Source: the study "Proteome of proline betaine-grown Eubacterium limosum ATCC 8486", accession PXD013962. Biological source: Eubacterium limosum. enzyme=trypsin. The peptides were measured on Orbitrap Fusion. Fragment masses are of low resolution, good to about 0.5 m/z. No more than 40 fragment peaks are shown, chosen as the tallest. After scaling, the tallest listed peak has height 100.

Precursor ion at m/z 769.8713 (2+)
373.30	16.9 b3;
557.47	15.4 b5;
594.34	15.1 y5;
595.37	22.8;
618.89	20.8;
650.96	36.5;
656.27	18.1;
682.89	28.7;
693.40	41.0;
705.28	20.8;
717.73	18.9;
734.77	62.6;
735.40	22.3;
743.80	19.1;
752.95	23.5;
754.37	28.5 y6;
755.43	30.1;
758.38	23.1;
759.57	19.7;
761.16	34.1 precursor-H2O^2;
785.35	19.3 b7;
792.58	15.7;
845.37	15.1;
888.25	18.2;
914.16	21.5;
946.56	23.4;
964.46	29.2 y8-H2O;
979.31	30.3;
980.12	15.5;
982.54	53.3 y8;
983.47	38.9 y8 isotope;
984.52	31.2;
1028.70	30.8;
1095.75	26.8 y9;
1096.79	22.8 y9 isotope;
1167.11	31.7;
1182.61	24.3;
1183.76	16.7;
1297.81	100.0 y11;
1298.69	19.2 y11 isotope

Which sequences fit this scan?
LQMALDIC(cam)GNFEK
Estimated confidence: 99%
Alternative assignments: none close